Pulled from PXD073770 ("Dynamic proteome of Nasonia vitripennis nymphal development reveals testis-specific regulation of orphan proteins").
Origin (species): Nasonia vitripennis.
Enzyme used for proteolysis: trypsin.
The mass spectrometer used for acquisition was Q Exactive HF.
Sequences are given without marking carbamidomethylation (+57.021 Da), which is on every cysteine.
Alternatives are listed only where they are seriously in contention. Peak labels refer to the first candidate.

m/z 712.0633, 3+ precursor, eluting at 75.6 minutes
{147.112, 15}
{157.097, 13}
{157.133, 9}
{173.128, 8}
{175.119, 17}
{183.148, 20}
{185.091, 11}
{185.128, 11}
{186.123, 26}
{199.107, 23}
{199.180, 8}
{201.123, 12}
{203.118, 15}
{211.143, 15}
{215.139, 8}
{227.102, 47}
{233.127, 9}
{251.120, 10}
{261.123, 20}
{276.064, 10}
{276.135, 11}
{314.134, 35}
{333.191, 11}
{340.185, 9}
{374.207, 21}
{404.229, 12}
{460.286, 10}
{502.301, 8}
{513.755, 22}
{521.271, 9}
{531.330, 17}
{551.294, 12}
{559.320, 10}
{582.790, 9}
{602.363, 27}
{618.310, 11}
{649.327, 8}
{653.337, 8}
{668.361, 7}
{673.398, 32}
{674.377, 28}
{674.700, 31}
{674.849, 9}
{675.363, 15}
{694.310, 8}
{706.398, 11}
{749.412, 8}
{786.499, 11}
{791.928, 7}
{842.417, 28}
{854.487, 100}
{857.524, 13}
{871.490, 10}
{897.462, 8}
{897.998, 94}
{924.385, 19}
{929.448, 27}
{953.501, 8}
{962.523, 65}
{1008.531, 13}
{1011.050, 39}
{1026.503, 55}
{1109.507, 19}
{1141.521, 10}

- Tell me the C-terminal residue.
  Arginine, R.

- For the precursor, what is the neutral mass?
  (m/z − 1.00728) × 3 = 2133.168 Da.

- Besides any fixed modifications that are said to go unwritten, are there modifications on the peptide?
  None to report.

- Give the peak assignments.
  157.097 (internal SP-CO), 157.133 (internal AL-CO), 175.119 (y1), 183.148 (a2), 185.091 (internal SP), 185.128 (internal AL), 186.123 (y3-H2O 2+), 199.107 (internal PE-CO), 211.143 (b2), 215.139 (internal TL), 227.102 (internal PE), 314.134 (internal PES), 340.185 (b3), 460.286 (y4), 531.330 (y5), 602.363 (y6), 673.398 (y7), 674.849 (b13 2+), 706.398 (prec-NH3 3+), 749.412 (y15 2+), 854.487 (y17 2+), 857.524 (y9), 897.998 (y18 2+), 953.501 (y19-H2O 2+), 962.523 (y19 2+), 1011.050 (y20 2+)

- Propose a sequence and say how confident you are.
  IPESPLMRPNAAALAAAATLR
Posterior probability: 0.99
Not ruled out: none close
Probably co-isolated: GKPYLFQCDPSGAYFAWK, 3+, precursor 712.34. Ions: 147.112 (y1), 333.191 (y2), 404.229 (y3), 551.294 (y4), 559.320 (b5), 842.417 (y7), 929.448 (y8), 1026.503 (y9), 1109.507 (b9)